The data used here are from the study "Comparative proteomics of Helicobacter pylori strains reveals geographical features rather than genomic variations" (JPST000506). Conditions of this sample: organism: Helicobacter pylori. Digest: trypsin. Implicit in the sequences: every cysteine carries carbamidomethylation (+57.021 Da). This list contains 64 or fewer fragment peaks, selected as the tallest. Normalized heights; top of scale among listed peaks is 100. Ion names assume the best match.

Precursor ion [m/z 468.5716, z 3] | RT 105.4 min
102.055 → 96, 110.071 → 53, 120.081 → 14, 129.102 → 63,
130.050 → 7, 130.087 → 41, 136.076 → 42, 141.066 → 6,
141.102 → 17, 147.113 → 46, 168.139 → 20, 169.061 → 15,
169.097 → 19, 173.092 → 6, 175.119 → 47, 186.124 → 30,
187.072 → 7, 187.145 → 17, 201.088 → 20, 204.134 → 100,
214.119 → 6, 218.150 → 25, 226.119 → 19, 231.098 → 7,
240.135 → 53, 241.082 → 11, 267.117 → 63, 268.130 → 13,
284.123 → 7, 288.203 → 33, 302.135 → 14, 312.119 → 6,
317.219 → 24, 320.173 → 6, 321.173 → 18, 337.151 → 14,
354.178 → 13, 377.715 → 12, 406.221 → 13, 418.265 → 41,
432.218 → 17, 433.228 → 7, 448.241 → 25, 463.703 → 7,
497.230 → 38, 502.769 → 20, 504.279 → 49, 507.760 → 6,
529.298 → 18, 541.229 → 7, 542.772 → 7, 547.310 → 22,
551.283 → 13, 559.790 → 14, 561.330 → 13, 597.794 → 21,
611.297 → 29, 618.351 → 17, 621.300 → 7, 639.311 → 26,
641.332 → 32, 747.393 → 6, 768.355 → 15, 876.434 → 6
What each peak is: none
Sequences that fit: unknown
Measured neutral mass: 1402.693 Da